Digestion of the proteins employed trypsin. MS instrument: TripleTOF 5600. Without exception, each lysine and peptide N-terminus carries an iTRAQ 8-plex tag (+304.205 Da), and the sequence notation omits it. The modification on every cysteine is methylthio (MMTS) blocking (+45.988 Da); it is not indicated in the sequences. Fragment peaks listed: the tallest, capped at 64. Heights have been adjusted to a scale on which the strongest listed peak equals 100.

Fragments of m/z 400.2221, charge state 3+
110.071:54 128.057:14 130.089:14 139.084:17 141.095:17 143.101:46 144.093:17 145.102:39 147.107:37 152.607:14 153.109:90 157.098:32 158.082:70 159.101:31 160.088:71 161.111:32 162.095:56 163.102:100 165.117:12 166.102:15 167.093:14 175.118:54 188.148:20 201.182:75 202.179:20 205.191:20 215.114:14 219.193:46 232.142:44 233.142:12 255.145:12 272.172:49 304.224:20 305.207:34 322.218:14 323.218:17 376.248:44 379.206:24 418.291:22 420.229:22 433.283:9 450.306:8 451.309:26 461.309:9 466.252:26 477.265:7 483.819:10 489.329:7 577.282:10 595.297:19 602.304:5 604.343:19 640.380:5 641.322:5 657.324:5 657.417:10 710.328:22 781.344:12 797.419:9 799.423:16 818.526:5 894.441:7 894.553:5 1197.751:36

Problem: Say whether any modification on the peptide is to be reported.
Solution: No reportable modification.

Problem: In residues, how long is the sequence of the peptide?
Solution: Its length is 8 residues.

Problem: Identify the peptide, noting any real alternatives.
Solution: IADEGHPR
Posterior probability: 99%

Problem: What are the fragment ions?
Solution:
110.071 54 imm(H)
128.057 14 ?
130.089 14 ?
139.084 17 ?
141.095 17 ?
143.101 46 ?
144.093 17 ?
145.102 39 ?
147.107 37 ?
152.607 14 ?
153.109 90 ?
157.098 32 ?
158.082 70 ?
159.101 31 ?
160.088 71 ?
161.111 32 ?
162.095 56 ?
163.102 100 ?
165.117 12 ?
166.102 15 ?
167.093 14 ?
175.118 54 y1
188.148 20 ?
201.182 75 ?
202.179 20 ?
205.191 20 ?
215.114 14 ?
219.193 46 ?
232.142 44 ?
233.142 12 ?
255.145 12 y2-NH3
272.172 49 y2
304.224 20 ?
305.207 34 ?
322.218 14 ?
323.218 17 ?
376.248 44 ?
379.206 24 ?
418.291 22 b1
420.229 22 ?
433.283 9 ?
450.306 8 ?
451.309 26 ?
461.309 9 ?
466.252 26 y4
477.265 7 ?
483.819 10 ?
489.329 7 b2
577.282 10 y5-H2O
595.297 19 y5
602.304 5 ?
604.343 19 ?
640.380 5 ?
641.322 5 ?
657.324 5 ?
657.417 10 ?
710.328 22 y6
781.344 12 y7
797.419 9 ?
799.423 16 ?
818.526 5 ?
894.441 7 ?
894.553 5 ?
1197.751 36 ?

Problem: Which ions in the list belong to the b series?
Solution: b1 and b2.

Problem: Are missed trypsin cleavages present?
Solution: Zero missed sites.

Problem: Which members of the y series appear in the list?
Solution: y1, y2, y4, y5, y6 and y7.

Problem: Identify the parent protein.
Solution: RNA polymerase-associated protein CTR9 homolog (CTR9, Q6PD62), residues 1028 to 1035.